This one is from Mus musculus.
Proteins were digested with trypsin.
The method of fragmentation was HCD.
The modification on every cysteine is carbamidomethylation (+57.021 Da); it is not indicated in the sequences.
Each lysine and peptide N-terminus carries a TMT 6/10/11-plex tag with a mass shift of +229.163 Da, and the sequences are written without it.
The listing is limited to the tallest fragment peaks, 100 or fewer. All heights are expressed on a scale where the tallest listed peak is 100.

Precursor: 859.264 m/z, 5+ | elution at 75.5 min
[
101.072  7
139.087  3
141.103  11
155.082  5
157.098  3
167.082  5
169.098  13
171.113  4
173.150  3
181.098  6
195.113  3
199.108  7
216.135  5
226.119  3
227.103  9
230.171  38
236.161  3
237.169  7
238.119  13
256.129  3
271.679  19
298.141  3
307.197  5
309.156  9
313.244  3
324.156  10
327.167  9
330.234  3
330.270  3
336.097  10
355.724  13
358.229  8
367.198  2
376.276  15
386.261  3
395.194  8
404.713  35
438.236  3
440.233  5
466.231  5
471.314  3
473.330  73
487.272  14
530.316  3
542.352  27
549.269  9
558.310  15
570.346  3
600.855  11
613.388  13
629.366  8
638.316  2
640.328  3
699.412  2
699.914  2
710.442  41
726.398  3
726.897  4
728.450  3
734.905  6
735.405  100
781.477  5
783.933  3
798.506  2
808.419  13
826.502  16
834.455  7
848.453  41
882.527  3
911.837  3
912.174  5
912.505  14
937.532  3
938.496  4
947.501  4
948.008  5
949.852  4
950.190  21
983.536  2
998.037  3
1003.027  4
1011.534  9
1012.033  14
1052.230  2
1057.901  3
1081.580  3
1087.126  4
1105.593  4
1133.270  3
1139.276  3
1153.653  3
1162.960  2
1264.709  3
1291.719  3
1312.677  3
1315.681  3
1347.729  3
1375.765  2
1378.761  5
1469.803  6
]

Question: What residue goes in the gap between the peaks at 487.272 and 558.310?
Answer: The distance between the peaks is 71.038, which fits the residue mass of alanine (A), 71.037.

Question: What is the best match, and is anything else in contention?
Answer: QEAPSTKGPDPEPTQPGTVKNPPEAATAPAS[Phospho]PK 99%

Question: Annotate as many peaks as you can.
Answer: {"735.405": "b10²⁺", "473.330": "y2", "848.453": "b12²⁺", "710.442": "y5-H3PO4", "230.171": "cleaved tag", "404.713": "y5²⁺", "542.352": "y3-H3PO4", "271.679": "y3-H3PO4²⁺", "826.502": "int(PGTVKN)", "376.276": "y1", "558.310": "b3", "487.272": "b2", "1012.033": "b15²⁺ 13C", "912.505": "b20³⁺ 13C2", "613.388": "y4-H3PO4", "808.419": "y5", "238.119": "int(APS-H2O)", "355.724": "y5-H3PO4²⁺", "169.098": "int(AP)", "141.103": "int(AP-CO)", "600.855": "b7²⁺", "336.097": "int(PAS[Phospho])", "324.156": "int(PEP)", "1011.534": "b15²⁺", "327.167": "int(PTQ)", "227.103": "int(PE)", "309.156": "int(NPP)", "629.366": "b8²⁺", "358.229": "b1", "395.194": "int(PPEA)", "101.072": "immonium Q", "199.108": "int(PT)", "237.169": "y2²⁺", "181.098": "int(PT-H2O)", "1469.803": "b10", "307.197": "y4-H3PO4²⁺", "912.174": "b20³⁺ 13C", "466.231": "int(PPEAA)", "948.008": "b14²⁺ 13C", "155.082": "int(GP)", "440.233": "y6²⁺", "781.477": "y6-H3PO4", "938.496": "b14-H2O²⁺", "1087.126": "y18-H3PO4²⁺", "171.113": "int(PT-CO)", "947.501": "b14²⁺", "1003.027": "b15-NH3²⁺", "726.897": "b10-NH3²⁺", "949.852": "b21³⁺", "195.113": "int(PP)", "256.129": "int(APS)", "1153.653": "y10-H3PO4", "530.316": "a3", "298.141": "int(EAP)", "726.398": "b10-H2O²⁺", "330.234": "a1", "882.527": "y7-H3PO4", "226.119": "int(QP)", "911.837": "b20³⁺", "640.328": "y3", "783.933": "b11²⁺"}

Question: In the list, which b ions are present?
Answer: b1, b2, b3, b7, b8, b10, b11, b12, b14, b15, b20 and b21.

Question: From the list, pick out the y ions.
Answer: y1, y2, y3, y5 and y6.